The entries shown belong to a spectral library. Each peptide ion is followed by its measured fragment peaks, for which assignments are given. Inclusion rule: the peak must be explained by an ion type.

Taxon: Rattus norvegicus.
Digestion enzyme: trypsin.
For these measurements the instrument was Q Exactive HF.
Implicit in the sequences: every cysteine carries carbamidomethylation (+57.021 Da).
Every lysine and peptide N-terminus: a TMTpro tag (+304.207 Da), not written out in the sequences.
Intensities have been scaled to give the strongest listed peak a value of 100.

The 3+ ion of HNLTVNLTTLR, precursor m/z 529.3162
mz 556.316, i 100, ann b2+ / mz 717.425, i 47, ann y6+ / mz 442.273, i 43, ann b1+ / mz 752.438, i 36, ann b4-H2O+ / mz 917.541, i 34, ann y8+ /
mz 816.493, i 33, ann y7+ / mz 221.640, i 22, ann b1++ / mz 669.400, i 19, ann b3+ / mz 641.405, i 19, ann a3+ / mz 110.071, i 19, ann imm(H) /
mz 490.298, i 16, ann y4+ / mz 175.119, i 14, ann y1+ / mz 603.383, i 13, ann y5+ / mz 770.447, i 11, ann b4+ / mz 414.278, i 9, ann a1+ /
mz 200.139, i 6, ann internal-NL-CO / mz 305.214, i 6, ann cleaved tag / mz 700.399, i 6, ann y6-NH3+ / mz 1030.625, i 5, ann y9+ / mz 173.128, i 4, ann internal-TV-CO /
mz 228.134, i 4, ann internal-NL / mz 311.171, i 4, ann internal-NLT-H2O / mz 900.520, i 3, ann y8-NH3+ / mz 271.177, i 3, ann y2-NH3+ / mz 214.119, i 3, ann internal-VN /
mz 215.139, i 3, ann internal-LT / mz 1144.668, i 3, ann y10+ / mz 158.092, i 3, ann y1-NH3+ / mz 183.113, i 2, ann internal-TV-H2O / mz 187.144, i 2, ann internal-LT-CO /
mz 372.224, i 2, ann y3-NH3+ / mz 315.167, i 2, ann internal-TVN / mz 851.505, i 2, ann b5-H2O+ / mz 799.469, i 2, ann y7-NH3+ / mz 288.203, i 2, ann y2+ /
mz 201.123, i 2, ann internal-TV / mz 983.559, i 2, ann b6+ / mz 869.517, i 2, ann b5+ / mz 899.530, i 2, ann y8-H2O+ / mz 473.271, i 2, ann y4-NH3+ /
mz 1126.651, i 2, ann y10-H2O+ / mz 326.200, i 1, ann b3-H2O++ / mz 329.182, i 1, ann internal-NLT
Assignment confidence: 0.99

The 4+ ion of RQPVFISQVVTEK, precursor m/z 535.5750
mz 1260.738, i 100, ann b8+ / mz 681.410, i 43, ann y3+ / mz 1232.743, i 35, ann a8+ / mz 1132.680, i 31, ann b7+ / mz 1242.727, i 28, ann b8-H2O+ /
mz 1114.668, i 27, ann b7-H2O+ / mz 451.320, i 26, ann y1+ / mz 1359.807, i 24, ann b9+ / mz 932.563, i 23, ann b5+ / mz 1045.647, i 18, ann b6+ /
mz 580.362, i 16, ann y2+ / mz 1331.811, i 7, ann a9+ / mz 1017.652, i 6, ann a6+ / mz 562.352, i 6, ann y2-H2O+ / mz 785.495, i 6, ann b4+ /
mz 780.478, i 5, ann y4+ / mz 1104.685, i 4, ann a7+ / mz 203.103, i 4, ann internal-TE-CO / mz 904.568, i 3, ann a5+ / mz 305.214, i 3, ann cleaved tag /
mz 768.468, i 3, ann b4-NH3+ / mz 1458.875, i 3, ann b10+ / mz 120.081, i 2, ann imm(F) / mz 757.500, i 2, ann a4+ / mz 762.468, i 2, ann y4-H2O+ /
mz 1076.620, i 2, ann y7-H2O+ / mz 201.123, i 2, ann internal-IS / mz 231.097, i 2, ann internal-TE / mz 663.399, i 2, ann y3-H2O+ / mz 915.536, i 2, ann b5-NH3+ /
mz 216.098, i 2, ann internal-SQ / mz 1342.780, i 2, ann b9-NH3+ / mz 183.113, i 2, ann internal-IS-H2O / mz 173.128, i 1, ann internal-IS-CO / mz 1541.913, i 1, ann b11-H2O+ /
mz 572.348, i 1, ann b2-NH3+
Assignment confidence: 0.99

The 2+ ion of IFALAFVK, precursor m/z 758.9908
mz 451.320, i 100, ann y1+ / mz 418.298, i 88, ann b1+ / mz 820.525, i 83, ann b5+ / mz 636.405, i 76, ann b3+ / mz 120.081, i 60, ann imm(F) /
mz 697.457, i 54, ann y3+ / mz 967.594, i 54, ann b6+ / mz 768.494, i 53, ann y4+ / mz 565.367, i 45, ann b2+ / mz 305.214, i 43, ann cleaved tag /
mz 1099.684, i 43, ann y7+ / mz 390.304, i 38, ann a1+ / mz 550.388, i 37, ann y2+ / mz 1066.663, i 30, ann b7+ / mz 881.578, i 28, ann y5+ /
mz 952.615, i 23, ann y6+ / mz 256.166, i 20, ann internal-ALA / mz 939.603, i 8, ann a6+ / mz 608.409, i 7, ann a3+ / mz 537.372, i 6, ann a2+ /
mz 792.531, i 5, ann a5+
Assignment confidence: 0.99

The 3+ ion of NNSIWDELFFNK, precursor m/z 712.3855
mz 733.416, i 100, ann b4+ / mz 565.363, i 48, ann y2+ / mz 620.332, i 47, ann b3+ / mz 120.081, i 40, ann imm(F) / mz 159.092, i 29, ann imm(W) /
mz 451.320, i 27, ann y1+ / mz 302.114, i 24, ann internal-WD / mz 602.322, i 22, ann b3-H2O+ / mz 431.156, i 18, ann internal-WDE / mz 715.404, i 17, ann b4-H2O+ /
mz 705.422, i 13, ann a4+ / mz 533.301, i 10, ann b2+ / mz 245.077, i 9, ann internal-DE / mz 305.214, i 9, ann cleaved tag / mz 267.149, i 8, ann internal-FF-CO /
mz 592.338, i 8, ann a3+ / mz 859.500, i 7, ann y4+ / mz 548.336, i 6, ann y2-NH3+ / mz 695.405, i 5, ann y3-NH3+ / mz 419.258, i 5, ann b1+ /
mz 919.496, i 3, ann b5+ / mz 1017.501, i 3, ann b6-NH3+ / mz 415.198, i 3, ann internal-IWD / mz 358.161, i 2, ann internal-DEL / mz 295.145, i 2, ann internal-FF /
mz 217.082, i 1, ann internal-DE-CO / mz 215.139, i 1, ann internal-EL-CO / mz 544.241, i 1, ann internal-IWDE / mz 243.134, i 1, ann internal-EL
Assignment confidence: 0.99

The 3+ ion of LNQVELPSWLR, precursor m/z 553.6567
mz 658.367, i 100, ann y5+ / mz 660.400, i 81, ann b3+ / mz 900.493, i 65, ann y7+ / mz 532.342, i 53, ann b2+ / mz 771.451, i 32, ann y6+ /
mz 418.299, i 30, ann b1+ / mz 888.511, i 21, ann b5+ / mz 305.214, i 17, ann cleaved tag / mz 561.314, i 16, ann y4+ / mz 759.468, i 13, ann b4+ /
mz 175.119, i 12, ann y1+ / mz 632.405, i 11, ann a3+ / mz 882.482, i 10, ann y7-H2O+ / mz 999.563, i 10, ann y8+ / mz 641.340, i 9, ann y5-NH3+ /
mz 159.092, i 7, ann imm(W) / mz 371.171, i 6, ann internal-PSW / mz 474.282, i 5, ann y3+ / mz 353.161, i 5, ann internal-PSW-H2O / mz 390.304, i 5, ann a1+ /
mz 643.373, i 5, ann b3-NH3+ / mz 871.484, i 5, ann b5-NH3+ / mz 271.175, i 5, ann y2-NH3+ / mz 640.357, i 4, ann y5-H2O+ / mz 229.118, i 4, ann internal-VE /
mz 731.474, i 3, ann a4+ / mz 742.442, i 3, ann b4-NH3+ / mz 185.092, i 3, ann internal-PS / mz 457.255, i 3, ann y3-NH3+ / mz 504.347, i 2, ann a2+ /
mz 860.516, i 2, ann a5+ / mz 157.097, i 2, ann internal-PS-CO / mz 754.424, i 2, ann y6-NH3+ / mz 288.203, i 2, ann y2+ / mz 484.255, i 2, ann internal-LPSW /
mz 274.119, i 2, ann internal-SW / mz 158.092, i 2, ann y1-NH3+ / mz 300.171, i 2, ann internal-WL / mz 201.123, i 2, ann internal-VE-CO / mz 1001.595, i 1, ann b6+ /
mz 243.109, i 1, ann internal-NQ / mz 544.286, i 1, ann y4-NH3+ / mz 228.134, i 1, ann internal-QV
Assignment confidence: 0.99